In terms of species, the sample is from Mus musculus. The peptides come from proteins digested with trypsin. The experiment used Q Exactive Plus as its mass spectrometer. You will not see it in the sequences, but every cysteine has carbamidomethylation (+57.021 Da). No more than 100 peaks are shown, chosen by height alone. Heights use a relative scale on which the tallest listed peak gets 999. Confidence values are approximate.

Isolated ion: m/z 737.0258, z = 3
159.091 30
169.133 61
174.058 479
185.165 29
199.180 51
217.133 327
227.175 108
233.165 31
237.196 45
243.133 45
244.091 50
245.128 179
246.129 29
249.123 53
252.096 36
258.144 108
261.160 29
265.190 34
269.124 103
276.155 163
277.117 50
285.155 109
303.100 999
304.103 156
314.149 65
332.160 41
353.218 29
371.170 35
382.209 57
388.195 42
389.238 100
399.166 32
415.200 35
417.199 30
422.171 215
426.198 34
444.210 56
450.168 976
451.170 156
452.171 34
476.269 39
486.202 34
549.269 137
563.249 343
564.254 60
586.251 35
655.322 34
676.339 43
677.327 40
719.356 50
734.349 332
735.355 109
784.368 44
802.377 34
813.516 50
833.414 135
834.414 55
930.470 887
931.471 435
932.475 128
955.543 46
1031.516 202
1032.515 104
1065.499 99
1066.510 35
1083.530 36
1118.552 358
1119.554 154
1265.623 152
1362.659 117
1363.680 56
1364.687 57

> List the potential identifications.
1) [Acetyl]-MEFLLGNPFSTPVGQCLEK: 99%

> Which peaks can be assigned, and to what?
y2+ (276.155), y3+ (389.238), y4+ (549.269), y5+ (677.327), y6+ (734.349), y7+ (833.414), y8+ (930.470), y9+ (1031.516), y10+ (1118.552), y11+ (1265.623), y12+ (1362.659), b1+ (174.058), b2+ (303.100), b3+ (450.168), b4+ (563.249), b5+ (676.339), y2-H2O+ (258.144), a3+ (422.171), internal LL-CO (199.180), internal PF-CO (217.133), internal LL (227.175), internal FL-CO (233.165), internal LE (243.133), internal PF (245.128), internal EF-CO (249.123), internal FL (261.160), internal GNP (269.124), internal EF (277.117), internal LGN (285.155), internal PFS-H2O (314.149), internal PFS (332.160), internal LGNP (382.209), internal PVGQCL (655.322), internal PF 13C (246.129), b2+ 13C (304.103), b3+ 13C (451.170), b3+ 13C2 (452.171), b4+ 13C (564.254), y6+ 13C (735.355), y7+ 13C (834.414), y8+ 13C (931.471), y8+ 13C2 (932.475), y9+ 13C (1032.515), y10+ 13C (1119.554)

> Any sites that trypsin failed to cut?
The peptide contains none.

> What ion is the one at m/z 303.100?
That's b2+ at m/z 303.100, in other words the first 2 residues (ME), charge 1+.